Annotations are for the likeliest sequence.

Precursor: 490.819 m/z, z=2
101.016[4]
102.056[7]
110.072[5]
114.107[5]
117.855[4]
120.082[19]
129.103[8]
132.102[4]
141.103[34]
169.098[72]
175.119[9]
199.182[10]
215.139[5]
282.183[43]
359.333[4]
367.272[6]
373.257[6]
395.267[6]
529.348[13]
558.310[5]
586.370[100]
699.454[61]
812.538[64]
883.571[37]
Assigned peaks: 175.12: y(1), 373.26: y(3), 529.35: y(5), 586.37: y(6), 699.45: y(7), 812.54: y(8), 883.57: y(9), 169.10: b(2), 282.18: b(3), 395.27: b(4), 141.10: a(2), 367.27: a(4)
Potential peptides:
1. PALIGGVVVR (confidence 95%)
2. PALLGGVVVR (confidence 5%)
The sequence fits with Ile and with Leu.
Mods: none | Calculated monoisotopic mass: 979.6179 Da | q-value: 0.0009 | Neutral mass: 979.623 Da | Peptide ends: one end was not made by the enzyme | Order not fixed by the main ion series: G6-V7

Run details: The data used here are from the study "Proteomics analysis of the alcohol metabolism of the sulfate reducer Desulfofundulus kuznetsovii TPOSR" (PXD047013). Sample from Desulfofundulus sp. TPOSR. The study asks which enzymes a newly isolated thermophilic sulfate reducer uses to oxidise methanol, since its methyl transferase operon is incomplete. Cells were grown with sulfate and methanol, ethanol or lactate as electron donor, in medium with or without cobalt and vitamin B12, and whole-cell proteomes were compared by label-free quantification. Sample details: strain: TPOSR (DSM 110707); genome: GCF_011393055.1; material: cells; treatment: methanol (20 mM) as electron donor; time: mid-exponential phase. The peptides result from digestion with trypsin. The instrument in this experiment was Orbitrap Exploris 480; ions were fragmented by HCD.